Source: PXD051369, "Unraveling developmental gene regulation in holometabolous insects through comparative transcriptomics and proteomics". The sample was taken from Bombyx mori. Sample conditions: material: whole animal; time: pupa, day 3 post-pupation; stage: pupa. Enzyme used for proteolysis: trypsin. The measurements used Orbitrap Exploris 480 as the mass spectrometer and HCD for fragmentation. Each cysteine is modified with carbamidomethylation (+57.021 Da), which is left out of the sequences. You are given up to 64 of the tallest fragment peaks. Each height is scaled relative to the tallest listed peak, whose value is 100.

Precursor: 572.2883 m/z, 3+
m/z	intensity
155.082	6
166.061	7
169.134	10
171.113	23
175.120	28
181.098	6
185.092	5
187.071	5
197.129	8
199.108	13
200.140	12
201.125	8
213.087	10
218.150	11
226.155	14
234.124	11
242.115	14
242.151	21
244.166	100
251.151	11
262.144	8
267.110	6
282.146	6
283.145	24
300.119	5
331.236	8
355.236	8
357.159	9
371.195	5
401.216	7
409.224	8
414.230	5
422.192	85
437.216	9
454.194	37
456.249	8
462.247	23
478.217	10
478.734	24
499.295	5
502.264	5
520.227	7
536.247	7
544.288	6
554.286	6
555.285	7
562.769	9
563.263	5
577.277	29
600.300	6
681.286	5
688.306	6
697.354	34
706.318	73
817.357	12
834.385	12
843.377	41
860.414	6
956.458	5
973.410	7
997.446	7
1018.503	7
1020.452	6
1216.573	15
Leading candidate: PTTAKPVCYPGSPDPK
Posterior probability: 0.99
Mods: only the fixed ones; Theoretical neutral mass: 1713.8396 Da; Precursor mass error: +2.0 ppm; Backbone bonds with an ion: 9 of 15; Order not fixed by the main ion series: P1-T2, T3-A4, P6-V7, G11-S12, P13-D14, P15-K16
Peak assignments:
| m/z | ion |
|---|---|
| 244.166 | y2 |
| 454.194 | int. PGSPD |
| 697.354 | y7 |
| 171.113 | a2 |
| 1216.573 | y11 |
| 226.155 | y2-H2O |
| 242.115 | int. PGS |
| 199.108 | b2 |
| 357.159 | int. PVC |
| 456.249 | y4 |
| 1018.503 | b9 |
| 520.227 | int. PVCY |
| 600.300 | y6 |
| 181.098 | b2-H2O |
| 860.414 | y8 |
| 282.146 | b3-H2O |
| 1020.452 | y9 |
| 499.295 | b5 |
| 300.119 | int. SPD |
| 371.195 | b4 |